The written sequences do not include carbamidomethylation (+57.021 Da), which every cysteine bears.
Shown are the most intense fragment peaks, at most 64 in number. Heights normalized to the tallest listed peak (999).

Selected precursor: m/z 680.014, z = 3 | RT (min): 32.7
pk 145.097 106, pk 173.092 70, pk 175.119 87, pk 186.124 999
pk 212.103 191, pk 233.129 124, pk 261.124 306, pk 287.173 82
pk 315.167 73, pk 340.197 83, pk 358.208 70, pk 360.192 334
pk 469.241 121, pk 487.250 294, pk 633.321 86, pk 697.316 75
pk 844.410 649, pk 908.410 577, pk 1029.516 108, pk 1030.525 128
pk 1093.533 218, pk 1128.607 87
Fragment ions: y1 at 175.119, y5 at 697.316, y7 at 908.410, y9 at 1093.533, b2 at 173.092, b4 at 358.208, b5 at 487.250, y5-CH4SO at 633.321, y7-CH4SO at 844.410, b3-H2O at 212.103, b4-H2O at 340.197, b5-H2O at 469.241, a2 at 145.097, internal TGK at 287.173, internal GKE at 315.167, internal PYV at 360.192
Proposed peptide: ATGKEPYVVGKPNPM(ox)MFR
Reliability: 50%
Alternatives: ATGKEPYVVGKPNPMM(ox)FR, 40%
The site of the modification is ambiguous.

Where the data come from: Origin (species): Microbacterium sp. Sample details: strain: HG3. Enzyme: trypsin. MS used: Q Exactive HF.